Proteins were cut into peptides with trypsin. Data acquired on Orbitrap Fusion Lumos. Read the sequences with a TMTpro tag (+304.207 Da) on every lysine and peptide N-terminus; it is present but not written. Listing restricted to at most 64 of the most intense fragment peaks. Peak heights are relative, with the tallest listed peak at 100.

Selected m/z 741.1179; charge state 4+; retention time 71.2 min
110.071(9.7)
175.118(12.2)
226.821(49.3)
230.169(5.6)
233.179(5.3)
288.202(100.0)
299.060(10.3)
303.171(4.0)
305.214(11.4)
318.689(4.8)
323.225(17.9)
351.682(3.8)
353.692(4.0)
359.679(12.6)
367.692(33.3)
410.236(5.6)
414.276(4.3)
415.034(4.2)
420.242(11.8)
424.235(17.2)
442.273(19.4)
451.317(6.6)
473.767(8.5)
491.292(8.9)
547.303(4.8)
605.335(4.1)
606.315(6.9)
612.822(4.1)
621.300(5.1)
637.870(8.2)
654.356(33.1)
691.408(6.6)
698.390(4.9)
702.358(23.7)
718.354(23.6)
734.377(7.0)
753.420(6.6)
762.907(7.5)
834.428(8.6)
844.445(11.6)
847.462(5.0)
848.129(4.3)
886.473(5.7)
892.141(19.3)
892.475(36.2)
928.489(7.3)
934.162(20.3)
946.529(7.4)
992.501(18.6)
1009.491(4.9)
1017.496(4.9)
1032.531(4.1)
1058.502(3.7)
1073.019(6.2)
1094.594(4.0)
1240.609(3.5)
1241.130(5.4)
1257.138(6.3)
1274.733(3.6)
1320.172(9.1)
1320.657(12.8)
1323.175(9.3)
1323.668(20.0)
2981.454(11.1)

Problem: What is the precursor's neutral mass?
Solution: With 1.00728 as the proton mass, (m/z − 1.00728) × 4 = 2960.442 Da.

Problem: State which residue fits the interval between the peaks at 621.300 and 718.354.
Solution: Between the peaks lies a gap of 97.054, matching proline (P), for which the residue mass is 97.053.

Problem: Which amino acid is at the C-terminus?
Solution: Arginine, R.

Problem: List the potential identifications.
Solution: HYEIVFMVHPDQSEQVPGM(+15.99)IER
ID confidence: secure
Not ruled out: none in contention

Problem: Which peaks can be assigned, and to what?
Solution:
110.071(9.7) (H immonium)
175.118(12.2) (y1)
226.821(49.3) (unknown)
230.169(5.6) (unknown)
233.179(5.3) (unknown)
288.202(100.0) (unknown)
299.060(10.3) (unknown)
303.171(4.0) (b2++)
305.214(11.4) (tag ion)
318.689(4.8) (unknown)
323.225(17.9) (unknown)
351.682(3.8) (unknown)
353.692(4.0) (unknown)
359.679(12.6) (y6++)
367.692(33.3) (b3++)
410.236(5.6) (unknown)
414.276(4.3) (a1)
415.034(4.2) (unknown)
420.242(11.8) (unknown)
424.235(17.2) (b4++)
442.273(19.4) (b1)
451.317(6.6) (unknown)
473.767(8.5) (b5++)
491.292(8.9) (unknown)
547.303(4.8) (b6++)
605.335(4.1) (b2)
606.315(6.9) (unknown)
612.822(4.1) (b7++)
621.300(5.1) (y5)
637.870(8.2) (unknown)
654.356(33.1) (y6-CH4SO)
691.408(6.6) (unknown)
698.390(4.9) (unknown)
702.358(23.7) (unknown)
718.354(23.6) (y6)
734.377(7.0) (b3)
753.420(6.6) (y7-CH4SO)
762.907(7.5) (unknown)
834.428(8.6) (unknown)
844.445(11.6) (unknown)
847.462(5.0) (b4)
848.129(4.3) (unknown)
886.473(5.7) (unknown)
892.141(19.3) (unknown)
892.475(36.2) (unknown)
928.489(7.3) (unknown)
934.162(20.3) (unknown)
946.529(7.4) (b5)
992.501(18.6) (unknown)
1009.491(4.9) (unknown)
1017.496(4.9) (unknown)
1032.531(4.1) (unknown)
1058.502(3.7) (unknown)
1073.019(6.2) (b15++)
1094.594(4.0) (unknown)
1240.609(3.5) (unknown)
1241.130(5.4) (unknown)
1257.138(6.3) (unknown)
1274.733(3.6) (unknown)
1320.172(9.1) (unknown)
1320.657(12.8) (b20-H2O++)
1323.175(9.3) (unknown)
1323.668(20.0) (unknown)
2981.454(11.1) (unknown)

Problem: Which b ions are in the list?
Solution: b1, b2, b3, b4, b5, b6, b7 and b15.